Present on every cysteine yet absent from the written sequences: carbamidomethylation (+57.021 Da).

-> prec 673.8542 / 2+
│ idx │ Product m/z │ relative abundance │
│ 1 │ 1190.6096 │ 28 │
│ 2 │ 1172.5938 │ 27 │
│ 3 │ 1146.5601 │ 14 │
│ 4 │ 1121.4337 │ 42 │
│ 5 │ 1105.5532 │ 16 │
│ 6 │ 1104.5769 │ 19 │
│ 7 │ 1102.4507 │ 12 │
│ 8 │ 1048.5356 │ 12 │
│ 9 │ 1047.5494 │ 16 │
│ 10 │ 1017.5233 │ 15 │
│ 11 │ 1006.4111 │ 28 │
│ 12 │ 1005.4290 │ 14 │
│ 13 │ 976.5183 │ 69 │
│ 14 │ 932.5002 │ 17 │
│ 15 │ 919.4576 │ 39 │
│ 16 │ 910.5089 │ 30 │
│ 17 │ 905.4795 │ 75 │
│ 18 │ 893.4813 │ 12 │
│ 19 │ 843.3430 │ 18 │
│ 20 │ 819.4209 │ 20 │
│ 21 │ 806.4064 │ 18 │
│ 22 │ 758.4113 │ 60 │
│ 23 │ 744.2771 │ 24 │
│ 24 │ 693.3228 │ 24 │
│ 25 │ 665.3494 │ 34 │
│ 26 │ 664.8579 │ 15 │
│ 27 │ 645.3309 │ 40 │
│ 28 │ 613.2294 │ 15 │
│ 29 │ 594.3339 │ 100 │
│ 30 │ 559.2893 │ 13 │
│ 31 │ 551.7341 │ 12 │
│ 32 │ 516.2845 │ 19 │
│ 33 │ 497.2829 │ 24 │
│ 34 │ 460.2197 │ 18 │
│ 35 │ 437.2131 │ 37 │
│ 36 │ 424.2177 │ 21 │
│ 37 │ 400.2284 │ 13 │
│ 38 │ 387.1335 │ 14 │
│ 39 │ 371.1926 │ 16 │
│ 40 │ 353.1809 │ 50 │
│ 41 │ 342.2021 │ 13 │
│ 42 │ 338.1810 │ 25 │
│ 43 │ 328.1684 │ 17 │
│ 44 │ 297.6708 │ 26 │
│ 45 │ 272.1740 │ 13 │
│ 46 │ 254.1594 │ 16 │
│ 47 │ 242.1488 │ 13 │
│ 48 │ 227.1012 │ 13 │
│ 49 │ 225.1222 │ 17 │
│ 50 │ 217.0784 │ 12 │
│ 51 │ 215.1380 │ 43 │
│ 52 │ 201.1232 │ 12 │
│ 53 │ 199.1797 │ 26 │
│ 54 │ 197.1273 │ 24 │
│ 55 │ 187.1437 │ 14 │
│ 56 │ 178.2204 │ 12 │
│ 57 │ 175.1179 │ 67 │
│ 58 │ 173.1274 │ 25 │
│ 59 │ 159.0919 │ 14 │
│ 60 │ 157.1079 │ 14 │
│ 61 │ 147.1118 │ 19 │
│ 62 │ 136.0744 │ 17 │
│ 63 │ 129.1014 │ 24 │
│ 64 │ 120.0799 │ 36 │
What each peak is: 175.1179 = y1 +R, 516.2845 = y4 +QVN, 645.3309 = y5 +E, 758.4113 = y6 +L, 905.4795 = y7 +F, 976.5183 = y8 +A, 1104.5769 = y9 +Q, 371.1926 = b3 +ELQ, 1172.5938 = b10, 157.1079 = y1-H2O, 225.1222 = b2-H2O, 353.1809 = b3-H2O, 424.2177 = b4-H2O, 215.1380 = a2, 664.8579 = precursor-H2O 2+, 665.3494 = precursor-NH3 2+, 120.0799 = imm. F
Top candidate: ELQAFLEQVNR, 0.99
Molecular formula: C59H95N17O19 | Calculated mass: 1345.6990 Da | Share of listed intensity explained: 39% | Bond coverage: 7 of 10 | Protein: Microtubule cross-linking factor 1 (MTCL1, Q9Y4B5) | Location: 885-895 | Neutral mass: 1345.694 Da
Probably co-isolated: LLDYVMCDYR (2+, m/z 674.31): 338.1810 = y2, 342.2021 = b3, 744.2771 = y5, 843.3430 = y6, 1006.4111 = y7, 1121.4337 = y8

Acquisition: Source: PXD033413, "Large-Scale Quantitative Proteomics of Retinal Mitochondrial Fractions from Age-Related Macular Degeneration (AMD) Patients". Biological source: Homo sapiens. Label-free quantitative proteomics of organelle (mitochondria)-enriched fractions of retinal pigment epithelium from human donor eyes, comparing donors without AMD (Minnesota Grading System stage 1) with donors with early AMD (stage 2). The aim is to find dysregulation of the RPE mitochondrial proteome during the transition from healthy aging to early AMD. Protease: trypsin. The measurements were made on Orbitrap Fusion Lumos.